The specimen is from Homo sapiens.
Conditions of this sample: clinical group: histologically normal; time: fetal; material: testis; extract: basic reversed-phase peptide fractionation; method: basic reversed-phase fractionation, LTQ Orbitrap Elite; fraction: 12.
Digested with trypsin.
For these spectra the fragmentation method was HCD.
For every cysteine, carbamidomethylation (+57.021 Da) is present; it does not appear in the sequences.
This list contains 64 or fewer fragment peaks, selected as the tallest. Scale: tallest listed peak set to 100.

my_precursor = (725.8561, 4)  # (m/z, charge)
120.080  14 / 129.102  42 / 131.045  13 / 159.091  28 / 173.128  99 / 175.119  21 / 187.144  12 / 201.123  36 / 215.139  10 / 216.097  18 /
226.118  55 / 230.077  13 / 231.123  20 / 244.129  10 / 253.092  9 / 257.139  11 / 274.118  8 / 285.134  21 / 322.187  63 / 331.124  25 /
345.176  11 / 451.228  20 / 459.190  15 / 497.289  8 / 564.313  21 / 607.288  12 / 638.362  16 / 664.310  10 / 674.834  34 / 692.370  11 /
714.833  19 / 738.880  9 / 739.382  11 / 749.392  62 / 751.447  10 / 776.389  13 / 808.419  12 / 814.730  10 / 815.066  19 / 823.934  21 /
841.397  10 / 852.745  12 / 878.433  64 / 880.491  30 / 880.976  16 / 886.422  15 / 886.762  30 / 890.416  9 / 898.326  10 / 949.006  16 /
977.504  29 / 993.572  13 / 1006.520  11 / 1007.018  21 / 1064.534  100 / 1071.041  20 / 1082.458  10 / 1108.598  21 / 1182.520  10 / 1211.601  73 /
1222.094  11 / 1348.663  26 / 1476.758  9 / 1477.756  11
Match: [+43.0058]-SLTNDWEDHLAVKHFSVEGQLEFR
P(correct): 0.99
Molecular formula: C129H190N36O41 | Precursor error: +2.2 ppm | Explained intensity: 69%
Ion assignments:
120.080  14 <imm. F> / 129.102  42 <?> / 131.045  13 <b1> / 159.091  28 <imm. W> / 173.128  99 <?> / 175.119  21 <y1> / 187.144  12 <internal LT-CO> / 201.123  36 <?> / 215.139  10 <internal LT> / 216.097  18 <internal TN> /
226.118  55 <y3++> / 230.077  13 <internal ND> / 231.123  20 <?> / 244.129  10 <b2> / 253.092  9 <internal DH> / 257.139  11 <internal HF-CO> / 274.118  8 <?> / 285.134  21 <internal HF> / 322.187  63 <y2> / 331.124  25 <internal TND> /
345.176  11 <b3> / 451.228  20 <y3> / 459.190  15 <?> / 497.289  8 <?> / 564.313  21 <y4> / 607.288  12 <?> / 638.362  16 <?> / 664.310  10 <?> / 674.834  34 <y11++> / 692.370  11 <y5> /
714.833  19 <?> / 738.880  9 <y12++> / 739.382  11 <y12++ iso1> / 749.392  62 <y6> / 751.447  10 <?> / 776.389  13 <y19+++> / 808.419  12 <?> / 814.730  10 <y20+++> / 815.066  19 <y20+++ iso1> / 823.934  21 <y14++> /
841.397  10 <?> / 852.745  12 <y21+++> / 878.433  64 <y7> / 880.491  30 <?> / 880.976  16 <?> / 886.422  15 <y22+++> / 886.762  30 <y22+++ iso1> / 890.416  9 <?> / 898.326  10 <?> / 949.006  16 <y16++> /
977.504  29 <y8> / 993.572  13 <?> / 1006.520  11 <y17++> / 1007.018  21 <y17++ iso1> / 1064.534  100 <y9> / 1071.041  20 <y18++> / 1082.458  10 <?> / 1108.598  21 <?> / 1182.520  10 <?> / 1211.601  73 <y10> /
1222.094  11 <?> / 1348.663  26 <y11> / 1476.758  9 <y12> / 1477.756  11 <y12 iso1>